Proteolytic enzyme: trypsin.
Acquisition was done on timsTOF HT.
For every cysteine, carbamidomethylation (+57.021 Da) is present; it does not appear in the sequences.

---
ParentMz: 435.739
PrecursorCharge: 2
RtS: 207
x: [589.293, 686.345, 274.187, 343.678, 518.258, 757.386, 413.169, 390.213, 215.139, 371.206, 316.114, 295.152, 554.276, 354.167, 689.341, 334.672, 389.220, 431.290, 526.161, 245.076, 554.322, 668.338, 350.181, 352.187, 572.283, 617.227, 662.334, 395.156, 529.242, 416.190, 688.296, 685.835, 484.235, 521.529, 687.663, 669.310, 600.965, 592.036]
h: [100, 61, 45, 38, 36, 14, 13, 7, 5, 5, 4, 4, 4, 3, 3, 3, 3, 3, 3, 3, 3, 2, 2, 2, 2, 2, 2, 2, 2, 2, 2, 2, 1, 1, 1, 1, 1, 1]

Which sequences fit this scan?
1) LAPGQ[Deamidated]EVR (fairly high)

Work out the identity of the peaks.
  589.293 y5
  686.345 y6
  274.187 y2
  343.678 y6 2+
  757.386 y7
  413.169 internal-PGQ[Deamidated]E
  316.114 internal-GQ[Deamidated]E
  295.152 y5 2+
  334.672 y6-H2O 2+
  668.338 y6-H2O

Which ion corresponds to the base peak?
m/z 589.293 = y5; the last 5 residues (GQEVR), charge 1+.